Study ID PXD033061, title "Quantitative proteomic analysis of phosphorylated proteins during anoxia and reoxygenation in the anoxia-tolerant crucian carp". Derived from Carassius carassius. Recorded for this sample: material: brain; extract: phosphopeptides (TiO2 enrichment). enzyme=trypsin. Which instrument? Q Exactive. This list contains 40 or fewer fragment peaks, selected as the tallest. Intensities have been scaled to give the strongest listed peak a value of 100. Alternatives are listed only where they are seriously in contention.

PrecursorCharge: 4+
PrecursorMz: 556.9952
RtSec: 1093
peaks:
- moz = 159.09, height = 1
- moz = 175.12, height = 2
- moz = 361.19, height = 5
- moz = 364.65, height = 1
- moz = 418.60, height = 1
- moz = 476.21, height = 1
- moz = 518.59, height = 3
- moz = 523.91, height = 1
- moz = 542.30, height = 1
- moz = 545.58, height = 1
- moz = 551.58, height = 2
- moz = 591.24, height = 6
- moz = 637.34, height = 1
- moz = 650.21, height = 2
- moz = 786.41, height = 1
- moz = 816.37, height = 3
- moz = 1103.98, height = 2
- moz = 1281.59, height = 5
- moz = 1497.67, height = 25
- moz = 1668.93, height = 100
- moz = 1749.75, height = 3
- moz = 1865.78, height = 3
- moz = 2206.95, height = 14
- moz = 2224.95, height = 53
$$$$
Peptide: AREESWGPPRDTDHDDGER - fairly confident
PTMs: none
Mass error: -0.6 ppm
Intensity explained: 46%
Measured neutral mass: 2223.952 Da
Residues the ladder does not order: A1-S5, W6-G7, P8-D11, T12-D13, G17-E18
What each peak is: imm(W) (159.09) | y1 (175.12) | y3 (361.19) | y6^2 (364.65) | y4 (476.21) | b14^3 (545.58) | y14^3 (551.58) | y5 (591.24) | b7 (816.37) | b11 (1281.59) | b13 (1497.67) | b15 (1749.75) | p (2224.95)